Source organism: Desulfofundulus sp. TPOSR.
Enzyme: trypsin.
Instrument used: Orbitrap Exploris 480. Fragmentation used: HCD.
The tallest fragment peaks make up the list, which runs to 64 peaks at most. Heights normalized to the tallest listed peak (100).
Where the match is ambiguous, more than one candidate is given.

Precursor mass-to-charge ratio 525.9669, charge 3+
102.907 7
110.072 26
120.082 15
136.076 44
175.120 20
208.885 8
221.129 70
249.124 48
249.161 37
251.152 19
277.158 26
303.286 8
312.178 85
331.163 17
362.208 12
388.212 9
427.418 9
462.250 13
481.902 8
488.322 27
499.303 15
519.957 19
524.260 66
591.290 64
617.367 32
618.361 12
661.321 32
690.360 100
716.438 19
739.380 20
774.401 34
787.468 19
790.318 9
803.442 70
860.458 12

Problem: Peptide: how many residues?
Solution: A total of 14 residues.

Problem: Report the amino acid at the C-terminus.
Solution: Arginine (R).

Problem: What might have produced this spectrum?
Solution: M(ox)DKTVVVAVETLVR [secure, 99%]

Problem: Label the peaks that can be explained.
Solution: 690.36 [b(6)]; 591.29 [b(5)]; 617.37 [y(5)]; 488.32 [y(4)]; 175.12 [y(1)]; 716.44 [y(6)]; 787.47 [y(7)]; 519.96 [precursor-H2O 3+]; 860.46 [b(8)]

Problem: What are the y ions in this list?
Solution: y1, y4, y5, y6 and y7.

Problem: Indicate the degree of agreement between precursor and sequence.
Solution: m/z (calc) = 525.9640; error = +5.5 ppm.

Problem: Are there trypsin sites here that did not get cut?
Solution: Yes: after K3 (1 in all).

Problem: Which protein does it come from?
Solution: Small ribosomal subunit protein uS17 (rpsQ, A0A1M6G8N6, Desulfofundulus thermosubterraneus), residues 19 to 32.